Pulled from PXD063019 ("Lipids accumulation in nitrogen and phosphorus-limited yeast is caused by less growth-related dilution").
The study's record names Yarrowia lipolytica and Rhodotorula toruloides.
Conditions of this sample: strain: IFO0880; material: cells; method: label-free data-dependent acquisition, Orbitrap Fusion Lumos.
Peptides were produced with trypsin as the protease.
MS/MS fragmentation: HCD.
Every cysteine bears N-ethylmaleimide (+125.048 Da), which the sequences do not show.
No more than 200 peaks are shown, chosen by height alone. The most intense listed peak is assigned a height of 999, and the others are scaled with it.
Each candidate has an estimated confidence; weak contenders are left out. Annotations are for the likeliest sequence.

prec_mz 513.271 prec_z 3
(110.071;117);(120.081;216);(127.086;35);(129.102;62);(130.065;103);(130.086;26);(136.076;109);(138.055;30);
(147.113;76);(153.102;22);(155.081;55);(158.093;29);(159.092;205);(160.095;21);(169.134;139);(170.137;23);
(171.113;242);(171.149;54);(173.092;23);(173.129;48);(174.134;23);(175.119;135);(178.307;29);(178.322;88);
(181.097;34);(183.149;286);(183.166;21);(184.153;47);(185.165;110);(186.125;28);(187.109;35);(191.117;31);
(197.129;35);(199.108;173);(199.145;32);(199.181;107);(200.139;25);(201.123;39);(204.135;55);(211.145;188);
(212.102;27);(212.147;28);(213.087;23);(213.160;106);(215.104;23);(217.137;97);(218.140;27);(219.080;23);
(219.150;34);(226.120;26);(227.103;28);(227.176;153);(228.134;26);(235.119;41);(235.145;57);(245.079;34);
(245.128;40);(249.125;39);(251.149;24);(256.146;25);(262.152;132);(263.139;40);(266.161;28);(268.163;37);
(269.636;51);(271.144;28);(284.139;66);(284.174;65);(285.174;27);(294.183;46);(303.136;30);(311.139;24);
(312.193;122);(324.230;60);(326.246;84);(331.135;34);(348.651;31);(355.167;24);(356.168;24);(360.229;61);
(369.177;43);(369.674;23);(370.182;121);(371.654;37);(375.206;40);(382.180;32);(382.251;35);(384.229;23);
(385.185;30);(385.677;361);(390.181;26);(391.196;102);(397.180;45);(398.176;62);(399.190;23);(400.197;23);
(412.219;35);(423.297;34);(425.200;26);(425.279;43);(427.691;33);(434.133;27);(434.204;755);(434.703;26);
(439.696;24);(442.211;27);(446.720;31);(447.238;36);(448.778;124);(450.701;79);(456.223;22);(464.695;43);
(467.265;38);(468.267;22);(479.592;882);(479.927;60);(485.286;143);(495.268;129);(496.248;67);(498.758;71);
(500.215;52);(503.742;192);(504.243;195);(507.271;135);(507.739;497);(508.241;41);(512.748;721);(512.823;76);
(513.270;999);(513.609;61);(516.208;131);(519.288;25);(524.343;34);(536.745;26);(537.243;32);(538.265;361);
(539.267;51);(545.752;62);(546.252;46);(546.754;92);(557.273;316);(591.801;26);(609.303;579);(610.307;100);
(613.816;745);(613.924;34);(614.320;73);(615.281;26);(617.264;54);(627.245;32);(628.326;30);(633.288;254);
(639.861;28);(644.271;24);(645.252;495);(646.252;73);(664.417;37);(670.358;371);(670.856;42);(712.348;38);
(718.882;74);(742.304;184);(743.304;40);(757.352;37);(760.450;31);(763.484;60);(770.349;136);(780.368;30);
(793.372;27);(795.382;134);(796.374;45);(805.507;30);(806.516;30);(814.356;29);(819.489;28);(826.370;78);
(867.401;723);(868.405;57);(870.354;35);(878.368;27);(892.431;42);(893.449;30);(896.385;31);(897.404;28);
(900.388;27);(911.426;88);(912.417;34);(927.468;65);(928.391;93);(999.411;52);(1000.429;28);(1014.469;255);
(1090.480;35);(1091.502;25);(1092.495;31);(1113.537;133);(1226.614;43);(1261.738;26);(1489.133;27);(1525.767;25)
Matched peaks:
* 175.119 = y_1
* 504.243 = y_4
* 633.288 = y_5
* 770.349 = y_6
* 385.677 = y_6 2+
* 867.401 = y_7
* 434.204 = y_7 2+
* 1014.469 = y_8
* 507.739 = y_8 2+
* 1113.537 = y_9
* 557.273 = y_9 2+
* 1226.614 = y_10
* 613.816 = y_10 2+
* 670.358 = y_11 2+
* 447.238 = y_11 3+
* 718.882 = y_12 2+
* 479.592 = y_12 3+
* 199.108 = b_2
* 312.193 = b_3
* 425.279 = b_4
* 524.343 = b_5
* 158.093 = y_1-NH3
* 615.281 = y_5-H2O
* 425.200 = y_7-H2O 2+
* 181.097 = b_2-H2O
* 294.183 = b_3-H2O
* 171.113 = a_2
* 507.271 = prec-H2O 3+
* 183.149 = int(PI-CO)
* 185.165 = int(LV-CO)
* 199.181 = int(IL-CO)
* 211.145 = int(PI)
* 213.160 = int(LV)
* 227.176 = int(IL)
* 235.119 = int(PH)
* 245.128 = int(FP)
* 324.230 = int(PIL)
* 326.246 = int(ILV)
* 360.229 = int(LVF)
* 423.297 = int(PILV)
* 110.071 = imm(H)
* 120.081 = imm(F)
* 184.153 = int(PI-CO) isotope
* 212.147 = int(PI) isotope
* 434.703 = y_7 2+ isotope
* 479.927 = y_12 3+ isotope
* 508.241 = y_8 2+ isotope
* 614.320 = y_10 2+ isotope
* 670.856 = y_11 2+ isotope
* 868.405 = y_7 isotope
Ranked matches: {"TPILVFPHEEAER": "very strong, 99%"}
Modified residues: none
Calculated mass: 1536.7936 Da
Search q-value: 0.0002
Residues the ladder does not order: E10-E12